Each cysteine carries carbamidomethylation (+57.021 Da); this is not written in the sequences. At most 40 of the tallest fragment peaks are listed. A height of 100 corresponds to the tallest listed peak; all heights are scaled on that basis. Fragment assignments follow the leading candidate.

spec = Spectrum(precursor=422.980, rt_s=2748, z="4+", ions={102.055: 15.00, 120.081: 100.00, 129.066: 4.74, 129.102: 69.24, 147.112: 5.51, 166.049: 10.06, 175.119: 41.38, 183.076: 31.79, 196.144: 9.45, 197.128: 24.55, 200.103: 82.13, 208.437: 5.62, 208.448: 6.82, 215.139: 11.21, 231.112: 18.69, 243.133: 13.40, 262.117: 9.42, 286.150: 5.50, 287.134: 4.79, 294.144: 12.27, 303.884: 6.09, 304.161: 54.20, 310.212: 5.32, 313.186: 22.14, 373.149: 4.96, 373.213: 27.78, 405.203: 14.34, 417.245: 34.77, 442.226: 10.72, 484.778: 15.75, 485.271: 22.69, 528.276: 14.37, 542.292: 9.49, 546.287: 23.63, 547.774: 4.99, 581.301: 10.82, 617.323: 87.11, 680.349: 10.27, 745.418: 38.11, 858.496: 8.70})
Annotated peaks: 102.055 [immonium E], 120.081 [immonium F], 175.119 [y1], 183.076 [b2-NH3], 200.103 [b2], 215.139 [int. LE-CO], 243.133 [int. LE], 262.117 [int. FN], 286.150 [y2-H2O], 287.134 [y2-NH3], 304.161 [y2], 313.186 [b3], 373.213 [y6++], 417.245 [y3], 442.226 [b4], 484.778 [y8-H2O++], 485.271 [y8-NH3++], 528.276 [y4-H2O], 542.292 [y9-NH3++], 546.287 [y4], 617.323 [y5], 680.349 [y11-NH3++], 745.418 [y6], 858.496 [y7]
Peptide call: AQLEFNQIKAEIER [very high]
Modifications: none
Monoisotopic mass: 1687.8893 Da
Backbone bonds with an ion: 10 of 13
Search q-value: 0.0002
Precursor neutral mass: 1687.891 Da
Residues whose order the peaks leave open: A1-Q2, F5-Q7

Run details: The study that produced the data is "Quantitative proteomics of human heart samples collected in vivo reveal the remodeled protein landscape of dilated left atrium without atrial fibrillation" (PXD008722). Species: Homo sapiens. The sample: material: right atrium biopsy; clinical group: mitral valve regurgitation; fraction: 12. Digestion was done with trypsin. Fragmentation: HCD; instrument: Q Exactive.